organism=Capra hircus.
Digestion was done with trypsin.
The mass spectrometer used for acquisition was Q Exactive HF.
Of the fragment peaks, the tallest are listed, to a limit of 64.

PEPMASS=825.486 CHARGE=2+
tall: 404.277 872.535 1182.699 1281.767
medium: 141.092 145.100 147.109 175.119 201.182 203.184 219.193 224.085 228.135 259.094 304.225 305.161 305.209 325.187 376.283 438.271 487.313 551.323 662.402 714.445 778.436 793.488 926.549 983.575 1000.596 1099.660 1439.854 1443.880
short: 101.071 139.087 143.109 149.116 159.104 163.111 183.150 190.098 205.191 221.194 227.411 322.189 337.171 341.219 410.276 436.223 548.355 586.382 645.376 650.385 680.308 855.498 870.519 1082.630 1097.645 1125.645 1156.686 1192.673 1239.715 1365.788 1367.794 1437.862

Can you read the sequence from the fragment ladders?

Taking the precursor at m/z 825.486 with its charge of 2+, we get a neutral mass of 1648.957 Da.

y ladder (C-terminus first), start = water + proton (19.018):
y1 175.119: +156.101 = R
y2 322.189: +147.070 = F
y4 548.355: +226.166 = possibly L/I + L/I
y5 662.402: +114.047 = N
y7 872.535: +210.133 = a gap that may be L/I + P (this step gives no order)
y8 1000.596: +128.061 = Q
y9 1099.660: +99.064 = V
From the end of the y ladder to the whole peptide (MH+): 550.30 = a gap that may be M(+15.99) + V, after taking off the terminal +304.21 (this step gives no order)

b ions in order from the N-terminus, measured from a proton (1.007):
b1 404.277: +403.270 = V with the terminal +304.21
b2 551.323: +147.046 = M(+15.99)
b3 650.385: +99.062 = V
b4 778.436: +128.051 = Q

Together the steps give (itraq8)-VM(ox)VQ(210.133 Da)N(226.166 Da)FR, with each open stretch written as its mass.

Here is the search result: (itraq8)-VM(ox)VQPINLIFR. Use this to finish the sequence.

210.133: PI, 210.137 by calculation
226.166: LI, 226.168 by calculation
Total: 1648.964 Da calculated, 1648.957 Da from the precursor.

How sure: very high, 99%
Identified fragments:
  101.071 imm Q
  175.119 y1
  305.161 y2-NH3
  322.189 y2
  325.187 int(VQP)
  341.219 int(INL)
  376.283 a1
  404.277 b1
  438.271 int(VQPI)
  548.355 y4
  551.323 b2
  645.376 y5-NH3
  650.385 b3
  662.402 y5
  714.445 b4-CH4SO
  778.436 b4
  793.488 parent-CH4SO^2
  855.498 y7-NH3
  872.535 y7
  983.575 y8-NH3
  1000.596 y8
  1082.630 y9-NH3
  1099.660 y9
  1182.699 y10-CH4SO